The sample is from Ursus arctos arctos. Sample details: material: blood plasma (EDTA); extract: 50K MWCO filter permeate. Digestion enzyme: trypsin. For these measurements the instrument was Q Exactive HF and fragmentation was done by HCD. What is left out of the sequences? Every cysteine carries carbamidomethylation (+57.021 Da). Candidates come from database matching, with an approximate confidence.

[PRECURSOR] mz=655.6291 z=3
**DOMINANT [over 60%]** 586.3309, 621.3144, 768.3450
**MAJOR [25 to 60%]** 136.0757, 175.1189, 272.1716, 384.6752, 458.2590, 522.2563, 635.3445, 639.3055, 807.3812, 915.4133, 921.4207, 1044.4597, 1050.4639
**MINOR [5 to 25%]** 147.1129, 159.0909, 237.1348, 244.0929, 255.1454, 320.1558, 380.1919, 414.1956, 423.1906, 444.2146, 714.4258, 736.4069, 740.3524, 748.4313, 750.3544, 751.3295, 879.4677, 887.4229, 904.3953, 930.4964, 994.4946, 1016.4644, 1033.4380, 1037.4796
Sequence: CPRPQEFENGEYWPR [0.99]
Mods: only the fixed ones
Monoisotopic mass: 1963.8635 Da
Mass error: +1.0 ppm
Explained intensity: 67%
Cleavages seen: 10 of 14
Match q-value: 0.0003
Observed mass: 1963.865 Da
Residues whose order the peaks leave open: C1-R3, P4-Q5, Y12-W13
Peaks accounted for:
ion	m/z
imm Y	136.0757
imm W	159.0909
y1	175.1189
int. EN	244.0929
y2-NH3	255.1454
y2	272.1716
b5^2+	320.1558
b6^2+	384.6752
b3	414.1956
y4	621.3144
b5	639.3055
a6	740.3524
y5	750.3544
b6-NH3	751.3295
b6	768.3450
y6	807.3812
a7	887.4229
y7-NH3	904.3953
b7	915.4133
y7	921.4207
a8	1016.4644
y8-NH3	1033.4380
b8	1044.4597
y8	1050.4639